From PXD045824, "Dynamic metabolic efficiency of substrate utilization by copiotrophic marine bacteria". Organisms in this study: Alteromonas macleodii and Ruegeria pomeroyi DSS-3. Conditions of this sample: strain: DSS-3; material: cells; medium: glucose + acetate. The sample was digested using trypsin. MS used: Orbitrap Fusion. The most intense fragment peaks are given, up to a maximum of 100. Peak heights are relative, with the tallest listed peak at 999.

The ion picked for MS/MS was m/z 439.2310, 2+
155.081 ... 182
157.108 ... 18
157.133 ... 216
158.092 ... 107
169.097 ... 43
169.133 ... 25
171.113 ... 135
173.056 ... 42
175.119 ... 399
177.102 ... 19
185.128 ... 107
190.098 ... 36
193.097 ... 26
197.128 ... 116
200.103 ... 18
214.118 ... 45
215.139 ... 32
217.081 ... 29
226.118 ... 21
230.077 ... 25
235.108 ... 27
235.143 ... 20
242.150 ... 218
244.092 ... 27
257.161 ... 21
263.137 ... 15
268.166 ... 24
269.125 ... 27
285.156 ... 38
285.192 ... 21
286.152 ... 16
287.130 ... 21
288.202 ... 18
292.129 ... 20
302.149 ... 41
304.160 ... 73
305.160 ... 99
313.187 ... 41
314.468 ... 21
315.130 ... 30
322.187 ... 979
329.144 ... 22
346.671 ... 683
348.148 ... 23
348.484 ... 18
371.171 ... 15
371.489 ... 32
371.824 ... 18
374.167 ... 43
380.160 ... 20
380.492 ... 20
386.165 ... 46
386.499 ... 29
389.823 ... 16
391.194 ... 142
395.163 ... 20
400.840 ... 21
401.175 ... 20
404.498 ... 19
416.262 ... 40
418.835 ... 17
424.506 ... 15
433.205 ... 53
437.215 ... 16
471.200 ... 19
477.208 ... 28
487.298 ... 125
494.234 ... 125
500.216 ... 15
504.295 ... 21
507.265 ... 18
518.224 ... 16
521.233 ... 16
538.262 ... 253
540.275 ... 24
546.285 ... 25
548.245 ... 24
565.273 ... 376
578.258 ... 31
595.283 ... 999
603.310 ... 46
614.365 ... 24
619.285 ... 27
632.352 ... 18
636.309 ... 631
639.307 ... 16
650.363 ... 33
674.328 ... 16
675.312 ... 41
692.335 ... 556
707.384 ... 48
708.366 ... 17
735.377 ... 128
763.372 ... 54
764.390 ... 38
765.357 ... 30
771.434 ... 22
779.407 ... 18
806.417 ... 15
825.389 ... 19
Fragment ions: 175.119: y1 +R, 322.187: y2 +F, 437.215: y3 +D, 494.234: y4 +G, 565.273: y5 +A, 636.309: y6 +A, 735.377: y7 +V, 806.417: y8 +A, 242.150: b3 +AAV, 313.187: b4 +A, 157.108: y1-H2O, 158.092: y1-NH3, 305.160: y2-NH3, 477.208: y4-NH3, 548.245: y5-NH3, 619.285: y6-NH3, 538.262: b7-H2O, 285.192: a4, 200.103: int AAG, 244.092: int AGD, 315.130: int AAGD
Likeliest peptide: AAVAAGDFR - very high
Elemental formula: C38H60N12O12
Theoretical neutral mass: 876.4454 Da
Error: +2.4 ppm
Matched intensity: 41%
Bond coverage: 8 of 8
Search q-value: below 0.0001
From protein: DUF3422 domain-containing protein (SPO2818, Q5LPN0)
Position in protein: 164-172
Protein's organism: Ruegeria pomeroyi
Measured neutral mass: 876.447 Da